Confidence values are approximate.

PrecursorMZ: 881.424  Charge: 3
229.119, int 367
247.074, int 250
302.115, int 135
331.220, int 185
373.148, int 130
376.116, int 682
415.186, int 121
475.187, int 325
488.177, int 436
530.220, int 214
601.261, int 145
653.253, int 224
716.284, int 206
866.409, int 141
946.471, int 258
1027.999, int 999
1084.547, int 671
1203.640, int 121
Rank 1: MDEVIYEEFKGTGNMELPLDRR (confidence 0.90)
Calculated mass: 2641.2516 Da
Share of listed intensity explained: 67%
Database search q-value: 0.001
Source protein: Transcription termination factor Rho (rho, Q88CG7)
Location: 327-348
Precursor neutral mass: 2641.250 Da
Annotation:
229.119, int 367 (int EV)
247.074, int 250 (b2)
302.115, int 135 (none)
331.220, int 185 (y2)
373.148, int 130 (none)
376.116, int 682 (b3)
415.186, int 121 (none)
475.187, int 325 (b4)
488.177, int 436 (none)
530.220, int 214 (none)
601.261, int 145 (none)
653.253, int 224 (none)
716.284, int 206 (none)
866.409, int 141 (none)
946.471, int 258 (y16++)
1027.999, int 999 (y17++)
1084.547, int 671 (y18++)
1203.640, int 121 (none)

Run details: Sampled organism(s): Pseudomonas putida KT2440. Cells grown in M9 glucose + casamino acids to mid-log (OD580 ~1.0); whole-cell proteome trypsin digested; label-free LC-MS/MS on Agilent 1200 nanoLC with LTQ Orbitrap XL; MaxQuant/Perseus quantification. Recorded for this sample: strain: PaW85 (KT2440 isogenic); material: whole cells; genotype: truA deletion; medium: M9 glucose + casamino acids; time: mid-log phase. Digestion protease: trypsin. Spectra from LTQ Orbitrap XL.